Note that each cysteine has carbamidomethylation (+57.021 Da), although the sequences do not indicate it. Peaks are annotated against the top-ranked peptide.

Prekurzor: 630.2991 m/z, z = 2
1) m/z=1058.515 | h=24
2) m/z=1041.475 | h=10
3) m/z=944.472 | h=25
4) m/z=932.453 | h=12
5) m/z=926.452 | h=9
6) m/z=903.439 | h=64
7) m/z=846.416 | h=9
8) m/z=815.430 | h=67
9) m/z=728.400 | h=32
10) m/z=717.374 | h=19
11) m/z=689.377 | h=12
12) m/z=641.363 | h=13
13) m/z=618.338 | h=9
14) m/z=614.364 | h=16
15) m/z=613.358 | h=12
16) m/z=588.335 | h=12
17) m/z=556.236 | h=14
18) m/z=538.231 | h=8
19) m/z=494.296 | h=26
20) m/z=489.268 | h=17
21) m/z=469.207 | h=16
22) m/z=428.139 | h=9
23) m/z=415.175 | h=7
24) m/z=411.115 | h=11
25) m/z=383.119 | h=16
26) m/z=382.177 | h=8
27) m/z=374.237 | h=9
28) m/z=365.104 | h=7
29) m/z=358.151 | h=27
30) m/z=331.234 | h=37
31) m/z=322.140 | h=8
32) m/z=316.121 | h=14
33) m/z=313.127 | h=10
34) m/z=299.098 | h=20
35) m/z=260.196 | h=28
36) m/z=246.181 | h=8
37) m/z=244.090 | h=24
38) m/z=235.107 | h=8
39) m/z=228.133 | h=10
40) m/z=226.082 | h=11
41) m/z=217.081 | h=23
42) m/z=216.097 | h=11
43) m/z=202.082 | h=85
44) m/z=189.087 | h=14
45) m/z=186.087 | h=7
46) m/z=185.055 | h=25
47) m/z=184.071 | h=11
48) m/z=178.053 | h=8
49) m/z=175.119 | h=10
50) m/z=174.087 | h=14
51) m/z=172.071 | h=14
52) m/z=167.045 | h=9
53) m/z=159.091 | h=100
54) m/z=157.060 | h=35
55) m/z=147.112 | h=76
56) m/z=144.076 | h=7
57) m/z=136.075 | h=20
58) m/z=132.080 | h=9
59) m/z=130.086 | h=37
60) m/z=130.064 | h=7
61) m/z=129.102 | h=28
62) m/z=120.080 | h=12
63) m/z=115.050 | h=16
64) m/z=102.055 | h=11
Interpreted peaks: 147.112 is y1 +K, 260.196 is y2 +I, 331.234 is y3 +A, 494.296 is y4 +Y, 641.363 is y5 +F, 728.400 is y6 +S, 815.430 is y7 +S, 944.472 is y8 +E, 1058.515 is y9 +N, 202.082 is b2 +SN, 316.121 is b3 +N, 129.102 is y1-H2O, 130.086 is y1-NH3, 926.452 is y8-H2O, 184.071 is b2-H2O, 185.055 is b2-NH3, 299.098 is b3-NH3, 428.139 is b4-NH3, 174.087 is a2, 189.087 is int ES-CO, 216.097 is int NE-CO, 217.081 is int ES, 226.082 is int NE-H2O, 235.107 is int SF, 244.090 is int NE, 322.140 is int SSF, 382.177 is int FYA, 469.207 is int SFYA, 102.055 is Imm-E, 120.080 is Imm-F, 136.075 is Imm-Y
ID: SNNESSFYAIK (99%)
Mods: none; Elemental formula: C55H82N14O20; Calculated monoisotopic mass: 1258.5830 Da; Intensity explained: 58%; Bonds covered: 9 of 10; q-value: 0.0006; From protein: Pre-mRNA-processing factor 39 (Prpf39, Q8K2Z2); Taxon: Mus musculus; Precursor neutral mass: 1258.584 Da

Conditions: The sample derives from Mus musculus. Proteolytic enzyme: trypsin. MS instrument: Q Exactive.